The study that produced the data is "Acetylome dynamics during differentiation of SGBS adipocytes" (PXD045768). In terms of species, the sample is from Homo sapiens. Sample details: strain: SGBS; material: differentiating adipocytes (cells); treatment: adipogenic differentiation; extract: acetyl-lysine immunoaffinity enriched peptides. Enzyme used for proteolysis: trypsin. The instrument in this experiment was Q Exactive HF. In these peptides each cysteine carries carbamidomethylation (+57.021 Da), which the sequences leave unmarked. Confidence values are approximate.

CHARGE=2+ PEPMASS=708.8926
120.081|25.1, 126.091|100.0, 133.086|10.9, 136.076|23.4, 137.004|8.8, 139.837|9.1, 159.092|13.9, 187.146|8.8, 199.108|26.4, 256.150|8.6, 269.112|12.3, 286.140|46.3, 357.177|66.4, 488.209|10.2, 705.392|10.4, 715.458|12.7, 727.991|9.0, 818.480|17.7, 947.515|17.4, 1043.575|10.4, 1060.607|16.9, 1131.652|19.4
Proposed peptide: DK(ac)ALELNMLSLK
Reliability: fairly confident
PTMs: acetylation on K2; Chemical formula: C62H109N15O20S; Theoretical neutral mass: 1415.7694 Da; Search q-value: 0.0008; Source protein: Phosphoserine aminotransferase (PSAT1, Q9Y617); Position in protein: 322-333; Measured neutral mass: 1415.771 Da; Residues the ladder does not order: D1-K2, N7-K12
What each peak is: 705.39 is y6, 818.48 is y7, 947.52 is y8, 1060.61 is y9, 1131.65 is y10, 286.14 is b2, 357.18 is b3, 1043.58 is y9-NH3, 269.11 is b2-NH3, 126.09 is immonium K(ac)-NH3